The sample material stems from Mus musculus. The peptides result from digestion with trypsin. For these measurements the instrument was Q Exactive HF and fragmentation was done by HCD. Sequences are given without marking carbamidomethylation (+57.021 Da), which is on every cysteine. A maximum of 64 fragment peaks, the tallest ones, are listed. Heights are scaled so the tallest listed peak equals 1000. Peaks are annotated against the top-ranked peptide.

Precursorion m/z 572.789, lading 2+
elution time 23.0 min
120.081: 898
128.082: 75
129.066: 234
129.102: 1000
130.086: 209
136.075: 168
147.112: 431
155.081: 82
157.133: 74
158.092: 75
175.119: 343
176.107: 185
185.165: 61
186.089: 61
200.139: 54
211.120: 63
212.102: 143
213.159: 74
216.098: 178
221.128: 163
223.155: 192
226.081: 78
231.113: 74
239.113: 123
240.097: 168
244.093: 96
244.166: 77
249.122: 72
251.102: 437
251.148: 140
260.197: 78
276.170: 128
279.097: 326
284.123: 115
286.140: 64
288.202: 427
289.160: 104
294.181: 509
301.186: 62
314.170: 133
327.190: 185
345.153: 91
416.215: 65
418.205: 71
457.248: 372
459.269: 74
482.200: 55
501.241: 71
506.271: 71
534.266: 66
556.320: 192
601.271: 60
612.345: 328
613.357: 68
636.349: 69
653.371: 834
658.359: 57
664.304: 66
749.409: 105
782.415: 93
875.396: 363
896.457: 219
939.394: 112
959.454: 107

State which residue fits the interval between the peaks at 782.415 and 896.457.
gap=114.042; residue=asparagine (N); residue mass=114.043

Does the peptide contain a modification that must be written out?
No, nothing to report.

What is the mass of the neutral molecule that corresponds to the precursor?
1143.563 Da; that is (m/z − 1.00728) times 2.

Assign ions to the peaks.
{"y1": 175.119, "y4": 459.269, "y5": 556.320, "y6": 653.371, "y6^2+": 327.190, "y7": 782.415, "y8": 896.457, "b2": 249.122, "y1-NH3": 158.092, "y6-NH3": 636.349, "b2-H2O": 231.113, "b3-H2O": 345.153, "a2": 221.128, "immonium F": 120.081}

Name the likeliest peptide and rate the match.
FTNEPPQGVR
Confidence: firm

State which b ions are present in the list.
b2.

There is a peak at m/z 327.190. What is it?
At m/z 327.190: y6^2+, corresponding to the last 6 residues (PPQGVR), charge 2+.

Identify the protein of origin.
Dynein axonemal heavy chain 8 (Dnah8, Q91XQ0), residues 4255 to 4264.